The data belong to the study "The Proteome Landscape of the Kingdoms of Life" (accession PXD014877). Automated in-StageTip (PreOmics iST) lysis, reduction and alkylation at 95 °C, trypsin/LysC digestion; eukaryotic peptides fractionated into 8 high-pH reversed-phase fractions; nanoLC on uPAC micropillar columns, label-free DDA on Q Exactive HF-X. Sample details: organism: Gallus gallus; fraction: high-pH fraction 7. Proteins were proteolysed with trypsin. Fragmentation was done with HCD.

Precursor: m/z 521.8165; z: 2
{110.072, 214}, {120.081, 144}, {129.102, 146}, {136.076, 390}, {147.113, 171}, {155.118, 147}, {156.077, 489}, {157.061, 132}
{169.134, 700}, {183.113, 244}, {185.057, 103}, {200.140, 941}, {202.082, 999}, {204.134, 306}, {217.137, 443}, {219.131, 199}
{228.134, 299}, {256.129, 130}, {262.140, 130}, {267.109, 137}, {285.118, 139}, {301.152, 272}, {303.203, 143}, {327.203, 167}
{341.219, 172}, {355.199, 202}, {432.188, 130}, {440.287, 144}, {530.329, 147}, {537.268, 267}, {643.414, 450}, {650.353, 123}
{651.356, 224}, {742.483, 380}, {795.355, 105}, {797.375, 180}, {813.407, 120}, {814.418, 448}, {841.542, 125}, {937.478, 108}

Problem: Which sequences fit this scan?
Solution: SNVVINLVGK
Conf.: 99%
Lower-ranked matches: nothing close

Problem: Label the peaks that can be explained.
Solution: 129.102 is y1-H2O, 147.113 is y1, 185.057 is b2-NH3, 202.082 is b2, 204.134 is y2, 301.152 is b3, 303.203 is y3, 327.203 is internal VIN, 341.219 is internal INL, 440.287 is internal VINL, 530.329 is y5, 643.414 is y6, 742.483 is y7